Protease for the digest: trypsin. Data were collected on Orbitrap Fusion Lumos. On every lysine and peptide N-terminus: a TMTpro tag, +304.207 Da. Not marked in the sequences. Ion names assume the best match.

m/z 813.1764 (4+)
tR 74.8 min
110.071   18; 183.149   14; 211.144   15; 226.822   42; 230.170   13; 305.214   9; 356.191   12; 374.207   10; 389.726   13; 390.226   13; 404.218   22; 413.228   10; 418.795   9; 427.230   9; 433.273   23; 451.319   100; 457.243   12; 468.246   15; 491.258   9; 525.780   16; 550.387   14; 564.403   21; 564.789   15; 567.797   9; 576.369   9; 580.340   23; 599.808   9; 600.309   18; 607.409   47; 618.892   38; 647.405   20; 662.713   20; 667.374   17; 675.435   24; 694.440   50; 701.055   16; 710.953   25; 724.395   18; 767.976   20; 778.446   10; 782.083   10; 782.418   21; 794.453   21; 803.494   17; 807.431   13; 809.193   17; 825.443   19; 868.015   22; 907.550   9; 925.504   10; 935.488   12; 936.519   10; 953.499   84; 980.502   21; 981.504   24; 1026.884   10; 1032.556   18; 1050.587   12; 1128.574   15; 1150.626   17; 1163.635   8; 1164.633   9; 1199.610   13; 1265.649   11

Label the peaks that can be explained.
451.319 y1, 953.499 b6, 694.440 y4, 607.409 y3, 580.340 b2, 433.273 b1, 825.443 b5, 724.395 b4, 667.374 b3, 550.387 y2, 807.431 b5-H2O, 935.488 b6-H2O, 1050.587 y7, 374.207 int. PLY, 925.504 a6, 1164.633 b8 13C, 305.214 tag ion, 1163.635 b8

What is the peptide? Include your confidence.
QFSGTQPLYTLDGDGTLTNNQSGVK
Chance of being right: 0.99

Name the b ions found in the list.
b1, b2, b3, b4, b5, b6 and b8.

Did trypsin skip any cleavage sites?
No missed cleavages.

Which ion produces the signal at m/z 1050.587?
The annotation at m/z 1050.587 is y7, which stands for the last 7 residues (NNQSGVK), charge 1+.

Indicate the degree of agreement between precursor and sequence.
m/z calculated: 813.1775. Resulting error: -1.4 ppm.